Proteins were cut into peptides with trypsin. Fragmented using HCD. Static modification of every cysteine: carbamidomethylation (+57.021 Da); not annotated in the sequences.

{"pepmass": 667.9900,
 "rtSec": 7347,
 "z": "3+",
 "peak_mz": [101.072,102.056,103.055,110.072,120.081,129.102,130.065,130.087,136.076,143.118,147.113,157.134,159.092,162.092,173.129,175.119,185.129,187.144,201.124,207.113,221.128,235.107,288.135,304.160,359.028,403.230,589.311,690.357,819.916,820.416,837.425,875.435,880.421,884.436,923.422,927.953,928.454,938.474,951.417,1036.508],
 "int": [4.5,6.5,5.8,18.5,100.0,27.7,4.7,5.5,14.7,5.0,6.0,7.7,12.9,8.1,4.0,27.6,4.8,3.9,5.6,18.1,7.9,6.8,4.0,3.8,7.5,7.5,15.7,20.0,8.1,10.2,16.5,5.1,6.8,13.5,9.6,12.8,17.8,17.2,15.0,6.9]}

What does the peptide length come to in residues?
Residue count: 17.

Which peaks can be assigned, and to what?
175.12 -> y1, 304.16 -> y2, 403.23 -> y3, 589.31 -> y4, 690.36 -> y5, 837.43 -> y6, 938.47 -> y7, 819.92 -> y14^2+, 884.44 -> y15^2+, 927.95 -> y16^2+, 235.11 -> b2, 951.42 -> b9, 875.44 -> y15-18^2+, 207.11 -> a2, 923.42 -> a9, 157.13 -> int. AI-28, 185.13 -> int. AI, 288.14 -> int. TW, 102.06 -> E immonium, 120.08 -> F immonium, 159.09 -> W immonium, 820.42 -> y14^2+ M+1, 928.45 -> y16^2+ M+1

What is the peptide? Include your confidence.
FSESSREGAITFTWVER
Estimated confidence: 90%

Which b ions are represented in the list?
b2 and b9.

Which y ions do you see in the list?
y1, y2, y3, y4, y5, y6, y7, y14, y15 and y16.